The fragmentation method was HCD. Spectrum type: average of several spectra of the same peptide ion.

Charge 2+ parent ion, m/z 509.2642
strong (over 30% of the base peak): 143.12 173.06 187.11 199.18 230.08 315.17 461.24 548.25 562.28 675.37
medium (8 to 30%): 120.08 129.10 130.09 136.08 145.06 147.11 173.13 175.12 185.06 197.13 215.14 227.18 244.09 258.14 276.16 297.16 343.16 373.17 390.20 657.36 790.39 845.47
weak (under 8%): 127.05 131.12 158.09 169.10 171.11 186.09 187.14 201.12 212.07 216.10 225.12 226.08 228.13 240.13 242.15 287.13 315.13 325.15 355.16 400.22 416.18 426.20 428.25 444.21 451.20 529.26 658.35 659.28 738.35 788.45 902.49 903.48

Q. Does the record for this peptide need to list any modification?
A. Negative.

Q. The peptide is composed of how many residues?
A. 10 residues.

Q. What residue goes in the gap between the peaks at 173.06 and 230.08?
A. The peaks are 57.02 apart, matching glycine (G) with residue mass 57.02.

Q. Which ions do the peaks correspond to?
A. 129.10 = y1-H2O | 130.09 = y1-NH3 | 143.12 = int. GI-CO | 145.06 = a2 | 147.11 = y1 | 158.09 = int. AN-CO | 171.11 = int. GI | 173.06 = b2 | 186.09 = int. AN | 187.14 = int. LT-CO | 197.13 = int. LT-H2O | 199.18 = int. IL-CO | 212.07 = b3-H2O | 215.14 = int. LT | 216.10 = int. NE-CO | 226.08 = int. NE-H2O | 227.18 = int. IL | 228.13 = int. GGI | 230.08 = b3 | 244.09 = int. NE | 258.14 = y2-H2O | 276.16 = y2 | 287.13 = int. TAN | 315.13 = int. ANE | 315.17 = a4 | 325.15 = b4-H2O | 343.16 = b4 | 373.17 = y3-NH3 | 390.20 = y3 | 400.22 = int. LTAN | 416.18 = int. TANE | 444.21 = y4-NH3 | 461.24 = y4 | 562.28 = y5 | 657.36 = y6-H2O | 658.35 = y6-H2O 13C | 675.37 = y6 | 788.45 = y7 | 845.47 = y8 | 902.49 = y9

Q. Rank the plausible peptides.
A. {"DGGILTANEK": "99%"}

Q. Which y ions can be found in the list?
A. y1, y2, y3, y4, y5, y6, y7, y8 and y9.

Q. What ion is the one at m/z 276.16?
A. m/z: 276.16 | Ion: y2 | Description: the last 2 residues (EK), charge 1+

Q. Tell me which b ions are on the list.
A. b2, b3 and b4.